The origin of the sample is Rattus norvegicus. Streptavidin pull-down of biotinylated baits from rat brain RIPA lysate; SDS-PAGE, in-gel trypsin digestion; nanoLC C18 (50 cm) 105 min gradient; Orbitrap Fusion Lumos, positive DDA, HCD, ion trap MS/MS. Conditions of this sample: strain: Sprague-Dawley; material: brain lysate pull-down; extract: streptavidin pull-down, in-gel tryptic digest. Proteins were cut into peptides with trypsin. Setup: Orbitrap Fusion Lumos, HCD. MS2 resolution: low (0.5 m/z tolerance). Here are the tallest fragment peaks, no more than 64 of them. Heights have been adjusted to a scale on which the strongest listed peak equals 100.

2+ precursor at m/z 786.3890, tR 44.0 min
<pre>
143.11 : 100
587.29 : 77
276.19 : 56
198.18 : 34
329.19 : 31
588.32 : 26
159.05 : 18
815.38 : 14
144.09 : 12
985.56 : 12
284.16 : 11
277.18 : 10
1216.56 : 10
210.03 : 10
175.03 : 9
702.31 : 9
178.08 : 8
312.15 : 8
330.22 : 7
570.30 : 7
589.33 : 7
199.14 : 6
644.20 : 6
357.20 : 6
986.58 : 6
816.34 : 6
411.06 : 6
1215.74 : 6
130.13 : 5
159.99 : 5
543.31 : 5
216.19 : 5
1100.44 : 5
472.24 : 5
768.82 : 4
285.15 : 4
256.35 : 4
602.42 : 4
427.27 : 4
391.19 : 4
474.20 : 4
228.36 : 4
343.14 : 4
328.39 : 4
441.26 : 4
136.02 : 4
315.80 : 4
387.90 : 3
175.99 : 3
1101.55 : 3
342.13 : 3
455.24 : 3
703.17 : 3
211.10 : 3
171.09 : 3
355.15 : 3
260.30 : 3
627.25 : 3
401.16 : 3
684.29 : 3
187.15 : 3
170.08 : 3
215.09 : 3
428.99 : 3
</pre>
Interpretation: (+57.02)-LWDDGIIDPVDTR (probable)
Molecular formula: C69H106N18O24; Theoretical neutral mass: 1570.7627 Da; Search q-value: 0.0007; Protein: Methylcrotonoyl-CoA carboxylase beta chain, mitochondrial (Mccc2, Q5XIT9); Neutral mass: 1570.763 Da
Fragment ions: y1 (175.03), y2 (276.19), y3 (391.19), y5 (587.29), y6 (702.31), y7 (815.38), y9 (985.56), b1 (171.09), b2 (357.20), b5 (644.20), y5-NH3 (570.30), y6-H2O (684.29), a1 (143.11), a2 (329.19), imm W (159.05), y5 isotope (588.32), y6 isotope (703.17), y7 isotope (816.34), y9 isotope (986.58)